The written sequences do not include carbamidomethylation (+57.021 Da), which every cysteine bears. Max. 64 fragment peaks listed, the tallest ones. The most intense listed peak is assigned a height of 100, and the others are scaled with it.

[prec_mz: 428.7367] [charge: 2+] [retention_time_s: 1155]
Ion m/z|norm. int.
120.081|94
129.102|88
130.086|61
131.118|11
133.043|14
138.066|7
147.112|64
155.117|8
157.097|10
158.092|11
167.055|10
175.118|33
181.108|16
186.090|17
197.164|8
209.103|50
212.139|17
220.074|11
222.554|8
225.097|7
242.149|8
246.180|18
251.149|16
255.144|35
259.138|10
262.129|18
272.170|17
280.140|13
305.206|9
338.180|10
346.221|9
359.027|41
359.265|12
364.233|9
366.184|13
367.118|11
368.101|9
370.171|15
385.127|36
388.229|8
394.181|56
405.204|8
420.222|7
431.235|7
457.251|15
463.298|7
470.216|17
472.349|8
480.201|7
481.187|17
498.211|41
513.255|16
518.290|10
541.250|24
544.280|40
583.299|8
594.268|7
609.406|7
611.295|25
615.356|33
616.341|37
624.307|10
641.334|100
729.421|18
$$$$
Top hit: CSHLLVK
Confidence: confident, 99%
Modifications: only the fixed ones
Formula: C37H65N11O10S
Mass error: -5.6 ppm
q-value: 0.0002
Identified fragments: y1-H2O+ = 129.102; y1+ = 147.112; y1-NH3+ = 130.086; b4+ = 498.211; b3+ = 385.127; b5+ = 611.295; y2+ = 246.180; a4+ = 470.216; a1+ = 133.043; y3+ = 359.265; b3-H2O+ = 367.118; a2+ = 220.074; internal SHL = 338.180; internal HLL = 364.233; y5++ = 305.206; a5+ = 583.299; y4+ = 472.349; parent-NH3++ = 420.222; y5+ = 609.406; b4-H2O+ = 480.201; internal HLLV = 463.298

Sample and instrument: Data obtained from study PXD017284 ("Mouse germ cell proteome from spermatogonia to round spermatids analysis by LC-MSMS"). Sample species: Mus musculus. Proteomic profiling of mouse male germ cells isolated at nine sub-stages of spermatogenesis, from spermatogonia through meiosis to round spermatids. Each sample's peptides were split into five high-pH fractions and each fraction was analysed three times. Lysis in urea/thiourea/SDS buffer, DTT reduction, IAM alkylation, trypsin digestion; high-pH reversed-phase fractionation into five fractions; Ultimate 3000 nanoLC with Q Exactive HF data-dependent MS/MS. The sample: material: male germ cells; fraction: fraction 3. The protease used was trypsin. Acquired on Q Exactive HF with HCD.